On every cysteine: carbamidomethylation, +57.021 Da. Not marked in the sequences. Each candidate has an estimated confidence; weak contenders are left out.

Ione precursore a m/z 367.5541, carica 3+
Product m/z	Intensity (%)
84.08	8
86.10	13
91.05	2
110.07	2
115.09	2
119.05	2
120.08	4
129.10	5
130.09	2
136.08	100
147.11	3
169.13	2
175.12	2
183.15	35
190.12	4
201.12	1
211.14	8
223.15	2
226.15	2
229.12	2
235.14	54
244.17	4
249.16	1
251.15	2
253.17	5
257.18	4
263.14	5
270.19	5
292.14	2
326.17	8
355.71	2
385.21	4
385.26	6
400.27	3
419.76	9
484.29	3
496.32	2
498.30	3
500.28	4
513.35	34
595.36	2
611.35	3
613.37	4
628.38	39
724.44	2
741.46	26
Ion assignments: imm Y = 136.08, a2 = 235.14, y5 = 628.38, internal PL-28 = 183.15, y4 = 513.35, y6 = 741.46, imm L/I = 86.10, y7^2 = 419.76, internal PLD = 326.17, imm K-17 = 84.08, internal PL = 211.14, y1-18 = 129.10, internal LR = 270.19, b2 = 263.14, y2 = 244.17, y4^2 = 257.18, y3 = 400.27, y1 = 147.11, y5-17 = 611.35, internal LDLR = 498.30, y4-17 = 496.32, y1-17 = 130.09, y2-18 = 226.15, y6-17 = 724.44, internal PLDLR = 595.36, internal LD = 229.12, internal LD-28 = 201.12
Candidate sequences: {"YVPLDLRPK": 0.99}
Elemental formula: C52H85N13O13
Calculated monoisotopic mass: 1099.6390 Da
Intensity explained: 87%
Bonds covered: 7 of 8
From protein: Large ribosomal subunit protein uL29 (AaeL_AAEL005629, Q0IFF0)
Neutral mass: 1099.640 Da
Stretches of unproven order: Y1-V2

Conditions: The study covers Aedes aegypti and Dengue virus. Digested with trypsin.